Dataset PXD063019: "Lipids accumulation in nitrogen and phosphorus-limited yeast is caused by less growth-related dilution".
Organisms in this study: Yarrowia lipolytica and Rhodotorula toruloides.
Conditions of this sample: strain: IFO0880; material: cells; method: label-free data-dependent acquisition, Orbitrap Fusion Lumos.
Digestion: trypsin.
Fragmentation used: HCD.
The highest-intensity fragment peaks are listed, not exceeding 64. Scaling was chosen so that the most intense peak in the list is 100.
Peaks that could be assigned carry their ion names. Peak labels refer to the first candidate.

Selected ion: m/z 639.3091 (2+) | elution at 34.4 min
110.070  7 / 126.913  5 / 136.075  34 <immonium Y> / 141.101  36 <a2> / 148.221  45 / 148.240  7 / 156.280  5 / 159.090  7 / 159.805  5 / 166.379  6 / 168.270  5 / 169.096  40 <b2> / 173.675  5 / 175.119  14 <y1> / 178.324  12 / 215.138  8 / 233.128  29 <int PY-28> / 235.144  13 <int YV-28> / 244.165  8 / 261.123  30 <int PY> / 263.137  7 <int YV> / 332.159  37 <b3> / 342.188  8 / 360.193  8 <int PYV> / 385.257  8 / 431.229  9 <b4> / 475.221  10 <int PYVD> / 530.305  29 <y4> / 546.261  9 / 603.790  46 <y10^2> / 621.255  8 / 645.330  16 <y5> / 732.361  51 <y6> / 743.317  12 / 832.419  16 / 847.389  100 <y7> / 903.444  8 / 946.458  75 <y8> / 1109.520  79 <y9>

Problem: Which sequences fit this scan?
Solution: APYVDSDLQNR
Reliability: almost certain, 99%